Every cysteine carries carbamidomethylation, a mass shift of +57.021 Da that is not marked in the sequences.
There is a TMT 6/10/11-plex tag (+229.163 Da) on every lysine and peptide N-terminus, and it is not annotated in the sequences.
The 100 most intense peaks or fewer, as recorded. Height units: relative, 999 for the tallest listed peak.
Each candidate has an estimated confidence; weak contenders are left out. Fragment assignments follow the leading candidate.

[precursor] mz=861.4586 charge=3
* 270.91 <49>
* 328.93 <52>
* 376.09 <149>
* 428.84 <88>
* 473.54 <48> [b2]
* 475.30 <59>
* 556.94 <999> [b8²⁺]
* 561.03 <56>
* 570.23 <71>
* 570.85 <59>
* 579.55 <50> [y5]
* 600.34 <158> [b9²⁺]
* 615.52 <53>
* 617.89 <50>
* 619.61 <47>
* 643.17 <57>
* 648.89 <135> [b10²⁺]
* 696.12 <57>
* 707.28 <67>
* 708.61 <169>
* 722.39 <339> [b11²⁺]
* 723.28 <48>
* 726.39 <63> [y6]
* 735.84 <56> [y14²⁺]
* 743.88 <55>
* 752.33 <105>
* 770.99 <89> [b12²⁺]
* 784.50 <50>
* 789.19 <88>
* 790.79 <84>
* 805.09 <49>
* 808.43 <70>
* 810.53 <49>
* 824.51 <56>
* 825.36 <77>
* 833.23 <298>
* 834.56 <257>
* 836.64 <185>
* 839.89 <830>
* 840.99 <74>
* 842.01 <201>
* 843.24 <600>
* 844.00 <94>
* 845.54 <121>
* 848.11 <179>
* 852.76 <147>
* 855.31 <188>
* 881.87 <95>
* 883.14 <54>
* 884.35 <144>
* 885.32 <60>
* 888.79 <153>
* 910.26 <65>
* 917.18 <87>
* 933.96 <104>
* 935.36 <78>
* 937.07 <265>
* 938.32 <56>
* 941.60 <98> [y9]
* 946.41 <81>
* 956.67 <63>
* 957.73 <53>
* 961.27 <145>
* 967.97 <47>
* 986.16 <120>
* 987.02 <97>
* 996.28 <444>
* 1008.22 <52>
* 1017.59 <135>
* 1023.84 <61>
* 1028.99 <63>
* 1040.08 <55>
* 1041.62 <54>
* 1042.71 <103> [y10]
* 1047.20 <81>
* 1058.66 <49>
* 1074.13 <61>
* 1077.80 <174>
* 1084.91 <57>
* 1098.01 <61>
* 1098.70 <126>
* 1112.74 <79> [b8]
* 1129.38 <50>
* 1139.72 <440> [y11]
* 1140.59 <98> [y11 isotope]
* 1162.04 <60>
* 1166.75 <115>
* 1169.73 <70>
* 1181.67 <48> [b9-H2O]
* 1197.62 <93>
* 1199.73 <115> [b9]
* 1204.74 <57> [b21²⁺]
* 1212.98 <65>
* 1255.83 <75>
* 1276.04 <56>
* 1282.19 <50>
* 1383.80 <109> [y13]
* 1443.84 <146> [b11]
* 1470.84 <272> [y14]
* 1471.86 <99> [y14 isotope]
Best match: SRPSQVLDSPFPTGSAFGFSLR
Chance of being right: 0.99
Chemical formula: C114[13C]4H181N30[15N]O34 | Bonds covered: 10 of 21 | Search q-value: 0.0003 | Species: Homo sapiens

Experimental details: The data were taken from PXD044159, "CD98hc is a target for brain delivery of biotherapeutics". Taxonomy: Homo sapiens. The protease here was trypsin. Peptides were fragmented with CID and the spectra were recorded on Orbitrap Fusion. Low-resolution MS/MS; allow 0.5 m/z on fragment masses.